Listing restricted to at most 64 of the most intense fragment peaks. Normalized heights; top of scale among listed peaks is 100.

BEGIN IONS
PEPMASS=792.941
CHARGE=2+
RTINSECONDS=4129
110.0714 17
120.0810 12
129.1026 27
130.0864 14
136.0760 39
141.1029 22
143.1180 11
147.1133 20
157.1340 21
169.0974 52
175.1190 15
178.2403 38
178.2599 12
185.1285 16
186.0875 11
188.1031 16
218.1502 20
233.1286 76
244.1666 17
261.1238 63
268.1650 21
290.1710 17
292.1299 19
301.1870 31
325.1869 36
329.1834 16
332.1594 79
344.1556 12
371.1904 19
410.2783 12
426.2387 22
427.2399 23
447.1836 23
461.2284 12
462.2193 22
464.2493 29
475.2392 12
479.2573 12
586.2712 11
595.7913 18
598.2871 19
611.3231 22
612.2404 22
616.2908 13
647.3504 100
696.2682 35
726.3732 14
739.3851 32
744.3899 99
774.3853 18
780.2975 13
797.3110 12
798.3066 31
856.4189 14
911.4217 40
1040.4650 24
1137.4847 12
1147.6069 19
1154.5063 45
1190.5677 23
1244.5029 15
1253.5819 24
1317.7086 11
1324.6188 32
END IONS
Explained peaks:
147.1133 y1 +K
479.2573 y4 +FQG
647.3504 y6 +PA
1147.6069 y11
1317.7086 y13 +GI
169.0974 b2 +PA
268.1650 b3 +V
325.1869 b4 +G
129.1026 y1-H2O
130.0864 y1-NH3
141.1029 a2
120.0810 imm F
Proposed peptide: PAVGISAQTIPAFQGK
Est. probability: 0.75
Neutral mass: 1583.867 Da

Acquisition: The sample was prepared from Moorella thermoacetica ATCC 39073. Proteomics of the Moorella thermoacetica-CdS photosynthetic biohybrid system, aiming to clarify electron transport, CO2 fixation and energy production. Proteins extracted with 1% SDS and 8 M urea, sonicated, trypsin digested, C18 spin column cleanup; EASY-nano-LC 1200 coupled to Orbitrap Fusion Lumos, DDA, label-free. Conditions of this sample: strain: ATCC 39073. Cleavage enzyme: trypsin. Spectra from Orbitrap Fusion Lumos, fragmentation method HCD.